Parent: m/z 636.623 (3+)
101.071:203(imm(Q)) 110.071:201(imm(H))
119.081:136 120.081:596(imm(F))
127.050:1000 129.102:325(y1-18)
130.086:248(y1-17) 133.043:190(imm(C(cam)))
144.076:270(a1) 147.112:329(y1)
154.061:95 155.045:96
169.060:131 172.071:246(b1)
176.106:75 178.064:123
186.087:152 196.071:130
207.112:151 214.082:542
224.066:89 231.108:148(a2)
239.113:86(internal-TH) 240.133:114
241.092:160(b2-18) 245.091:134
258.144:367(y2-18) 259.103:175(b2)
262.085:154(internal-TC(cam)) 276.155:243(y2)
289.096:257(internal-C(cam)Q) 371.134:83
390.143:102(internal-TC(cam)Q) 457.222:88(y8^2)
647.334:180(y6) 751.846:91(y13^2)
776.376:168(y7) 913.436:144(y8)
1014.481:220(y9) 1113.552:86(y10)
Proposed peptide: (cam)-NSFTC(cam)QVTHEGNTVEK
Conf.: 90%
PTMs: carbamidomethylation on the N-terminus and carbamidomethylation on C5
Elemental formula: C78H122N24O30S
Share of listed intensity explained: 63%
Observed mass: 1906.847 Da

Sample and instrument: Sample organism: Rattus norvegicus. Sample details: method: nanoLC-MS/MS, data-dependent acquisition, label-free. Proteolytic enzyme: trypsin.